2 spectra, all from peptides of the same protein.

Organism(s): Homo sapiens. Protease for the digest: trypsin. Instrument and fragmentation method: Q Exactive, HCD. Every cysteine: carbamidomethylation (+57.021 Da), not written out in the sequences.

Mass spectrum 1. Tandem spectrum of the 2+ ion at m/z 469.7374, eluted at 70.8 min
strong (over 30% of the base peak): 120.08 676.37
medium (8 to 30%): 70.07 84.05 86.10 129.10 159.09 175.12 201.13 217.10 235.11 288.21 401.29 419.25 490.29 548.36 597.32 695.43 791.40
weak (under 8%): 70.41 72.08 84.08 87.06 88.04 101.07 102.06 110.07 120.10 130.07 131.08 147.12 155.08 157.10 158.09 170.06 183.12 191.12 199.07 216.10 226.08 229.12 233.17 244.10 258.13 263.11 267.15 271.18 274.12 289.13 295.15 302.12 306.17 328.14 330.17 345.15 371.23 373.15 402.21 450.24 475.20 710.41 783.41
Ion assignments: L/I immonium (86.10), D immonium (88.04), F immonium (120.08), y1-NH3 (158.09), W immonium (159.09), y1 (175.12), a2 (235.11), int. WA (258.13), b2 (263.11), y2-NH3 (289.13), int. DW (302.12), y2 (306.17), y5-NH3^2 (330.17), int. DWA (373.15), y3 (419.25), y4 (490.29), y5 (676.37), y6 (791.40)
Putative peptide: FDWALMR - confident, 99%

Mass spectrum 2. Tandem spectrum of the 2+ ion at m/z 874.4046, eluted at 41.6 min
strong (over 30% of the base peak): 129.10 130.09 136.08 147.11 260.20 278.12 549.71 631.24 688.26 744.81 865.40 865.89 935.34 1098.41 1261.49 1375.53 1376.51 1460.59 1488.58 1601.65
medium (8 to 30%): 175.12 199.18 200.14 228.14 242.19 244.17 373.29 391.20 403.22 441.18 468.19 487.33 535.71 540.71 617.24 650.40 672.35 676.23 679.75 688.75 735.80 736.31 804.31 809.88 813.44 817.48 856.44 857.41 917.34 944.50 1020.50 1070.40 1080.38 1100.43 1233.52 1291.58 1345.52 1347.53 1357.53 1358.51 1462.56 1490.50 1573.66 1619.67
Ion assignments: y1-H2O (129.10), y1-NH3 (130.09), Y immonium (136.08), y1 (147.11), int. NL-CO (200.14), int. NL (228.14), y2-H2O (242.19), y2 (260.20), int. YN (278.12), y3 (373.29), int. YNL (391.20), int. YYN (441.18), y4 (487.33), b8-H2O^2 (540.71), b8^2 (549.71), b9^2 (631.24), y5 (650.40), y10^2 (672.35), b5 (676.23), b10-NH3^2 (679.75), b10^2 (688.26), b11-H2O^2 (735.80), b11^2 (744.81), b6 (804.31), y12^2 (809.88), y6 (813.44), precursor-H2O^2 (865.40), precursor-NH3^2 (865.89), b7-H2O (917.34), b7 (935.34), y7 (944.50), b8-H2O (1080.38), b8 (1098.41), b9 (1261.49), a10 (1347.53), b10-H2O (1357.53), b10-NH3 (1358.51), b10 (1375.53), b11 (1488.58), b12 (1601.65)
Putative peptide: ECDRDQMYYNLLK - confident, 99%

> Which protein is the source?
Leucine-rich PPR motif-containing protein, mitochondrial (LRPPRC, P42704).

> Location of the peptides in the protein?
FDWALMR (83-89), ECDRDQMYYNLLK (951-963).

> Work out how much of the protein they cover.
1% coverage, from 20 of 1394 residues.